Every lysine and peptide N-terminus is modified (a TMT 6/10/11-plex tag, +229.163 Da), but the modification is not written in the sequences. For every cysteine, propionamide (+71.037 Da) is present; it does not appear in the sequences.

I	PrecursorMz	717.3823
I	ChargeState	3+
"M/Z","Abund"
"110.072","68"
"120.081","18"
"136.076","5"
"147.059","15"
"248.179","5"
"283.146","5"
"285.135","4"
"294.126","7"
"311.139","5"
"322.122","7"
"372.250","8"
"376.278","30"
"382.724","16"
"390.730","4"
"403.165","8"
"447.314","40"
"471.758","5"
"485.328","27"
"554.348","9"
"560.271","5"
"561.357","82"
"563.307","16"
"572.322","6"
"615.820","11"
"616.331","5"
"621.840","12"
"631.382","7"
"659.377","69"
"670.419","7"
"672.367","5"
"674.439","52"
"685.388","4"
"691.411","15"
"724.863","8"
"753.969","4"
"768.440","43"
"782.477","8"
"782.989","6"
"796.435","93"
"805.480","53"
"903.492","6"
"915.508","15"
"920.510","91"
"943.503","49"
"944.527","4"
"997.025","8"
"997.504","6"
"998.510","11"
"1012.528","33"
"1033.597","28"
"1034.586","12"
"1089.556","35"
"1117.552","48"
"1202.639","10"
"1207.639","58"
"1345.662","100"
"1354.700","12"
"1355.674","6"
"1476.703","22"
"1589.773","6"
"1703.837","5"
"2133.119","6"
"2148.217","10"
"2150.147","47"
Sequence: AALCHFCIDMLNAK
Estimated probability: 99%
Calculated mass: 2149.1252 Da
Error: -0.1 ppm
Matched intensity: 81%
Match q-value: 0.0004
Protein match: Alpha-soluble NSF attachment protein (Napa, Q9DB05)
Position in protein: 209-222
Measured neutral mass: 2149.125 Da
Fragment assignments:
110.072 immonium H
120.081 immonium F
285.135 internal HF
294.126 internal FC-CO
322.122 internal FC
372.250 b2
376.278 y1
403.165 internal CID
447.314 y2
485.328 b3
561.357 y3
615.820 b8++
631.382 a4
659.377 b4
674.439 y4
768.440 a5
796.435 b5
805.480 y5
903.492 y6-NH3
915.508 a6
920.510 y6
943.503 b6
1033.597 y7
1089.556 a7
1117.552 b7
1207.639 y8
1345.662 b9
1354.700 y9
1476.703 b10
1589.773 b11
1703.837 b12
2150.147 parent

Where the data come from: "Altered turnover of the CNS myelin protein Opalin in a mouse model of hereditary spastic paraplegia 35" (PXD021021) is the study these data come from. Sample source (organism): Mus musculus. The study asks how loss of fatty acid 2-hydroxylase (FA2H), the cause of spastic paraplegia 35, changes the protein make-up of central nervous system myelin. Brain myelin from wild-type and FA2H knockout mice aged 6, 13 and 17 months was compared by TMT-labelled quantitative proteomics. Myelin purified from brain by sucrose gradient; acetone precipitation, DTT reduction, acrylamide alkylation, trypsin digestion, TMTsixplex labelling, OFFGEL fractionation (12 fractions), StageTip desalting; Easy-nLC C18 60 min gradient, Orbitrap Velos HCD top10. Experimental condition: material: brain myelin; mixed conditions: wild type and FA2H knockout at 6, 13 and 17 months. The proteins were cleaved with trypsin. Spectra from LTQ Orbitrap Velos. Multiply charged fragments may be listed at their singly charged m/z, since the data were charge-deconvoluted.